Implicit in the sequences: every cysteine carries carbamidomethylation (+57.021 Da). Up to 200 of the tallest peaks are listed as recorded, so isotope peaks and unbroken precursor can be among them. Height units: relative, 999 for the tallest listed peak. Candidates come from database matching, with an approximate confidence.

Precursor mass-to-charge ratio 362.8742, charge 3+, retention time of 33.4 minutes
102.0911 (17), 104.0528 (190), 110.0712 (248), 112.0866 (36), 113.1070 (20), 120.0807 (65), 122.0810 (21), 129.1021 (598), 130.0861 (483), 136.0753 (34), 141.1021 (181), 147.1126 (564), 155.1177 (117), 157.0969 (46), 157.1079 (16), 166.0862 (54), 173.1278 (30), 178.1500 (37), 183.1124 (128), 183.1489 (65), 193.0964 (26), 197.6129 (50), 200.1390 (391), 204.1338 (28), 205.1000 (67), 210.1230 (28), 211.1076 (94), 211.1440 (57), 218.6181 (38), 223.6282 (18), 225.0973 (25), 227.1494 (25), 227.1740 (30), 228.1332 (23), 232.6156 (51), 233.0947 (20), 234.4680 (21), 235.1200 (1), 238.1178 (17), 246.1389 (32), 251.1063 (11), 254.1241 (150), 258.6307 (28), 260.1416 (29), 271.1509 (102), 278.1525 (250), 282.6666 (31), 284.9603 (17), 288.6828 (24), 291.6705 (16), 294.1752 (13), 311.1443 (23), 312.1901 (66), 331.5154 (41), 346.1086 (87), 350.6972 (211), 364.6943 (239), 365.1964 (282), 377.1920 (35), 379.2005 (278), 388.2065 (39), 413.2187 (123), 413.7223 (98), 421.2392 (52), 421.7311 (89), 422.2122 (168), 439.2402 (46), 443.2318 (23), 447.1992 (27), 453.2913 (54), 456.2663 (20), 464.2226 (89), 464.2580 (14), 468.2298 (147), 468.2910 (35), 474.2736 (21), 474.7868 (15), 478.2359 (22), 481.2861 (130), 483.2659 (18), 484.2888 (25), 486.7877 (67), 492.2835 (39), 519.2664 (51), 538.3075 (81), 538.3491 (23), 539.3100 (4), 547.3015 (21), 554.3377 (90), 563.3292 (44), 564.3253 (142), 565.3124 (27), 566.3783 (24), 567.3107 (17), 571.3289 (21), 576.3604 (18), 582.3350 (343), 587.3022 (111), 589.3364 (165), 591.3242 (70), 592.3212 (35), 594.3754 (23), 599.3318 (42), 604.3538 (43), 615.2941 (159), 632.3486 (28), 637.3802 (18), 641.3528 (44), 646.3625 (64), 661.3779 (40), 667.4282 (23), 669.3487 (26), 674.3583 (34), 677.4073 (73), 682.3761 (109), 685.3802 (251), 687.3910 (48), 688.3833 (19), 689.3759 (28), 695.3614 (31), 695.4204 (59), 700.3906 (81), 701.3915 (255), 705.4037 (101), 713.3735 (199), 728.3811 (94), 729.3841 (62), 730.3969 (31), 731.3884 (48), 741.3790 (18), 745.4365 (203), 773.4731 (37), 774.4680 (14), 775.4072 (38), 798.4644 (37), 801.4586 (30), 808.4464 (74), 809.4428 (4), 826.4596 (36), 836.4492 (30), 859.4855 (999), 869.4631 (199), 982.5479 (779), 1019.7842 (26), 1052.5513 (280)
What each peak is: 104.0528 (M immonium), 112.0866 (R-NH3 immonium), 129.1021 (y1-H2O), 130.0861 (y1-NH3), 147.1126 (y1), 200.1390 (a2), 210.1230 (b2-H2O), 211.1076 (b2-NH3), 228.1332 (b2), 260.1416 (y2-H2O), 278.1525 (y2), 312.1901 (internal-PLT), 379.2005 (y3), 421.2392 (y7-H2O++), 421.7311 (y7-NH3++), 443.2318 (internal-PLTM), 468.2910 (internal-RPLT), 474.2736 (y4-H2O), 481.2861 (internal-INRP), 486.7877 (y8++), 492.2835 (y4), 571.3289 (y5-H2O), 589.3364 (y5), 745.4365 (y6), 859.4855 (y7)
Proposed sequence: NINRPLTMK 0.99
PTMs: none; Theoretical neutral mass: 1085.6015 Da; Intensity explained: 36%

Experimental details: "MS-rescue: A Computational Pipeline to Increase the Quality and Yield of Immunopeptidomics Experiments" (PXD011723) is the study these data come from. Sample origin: Homo sapiens. No protease was used to prepare these peptides. The mass spectrometer used for acquisition was Orbitrap Fusion Lumos.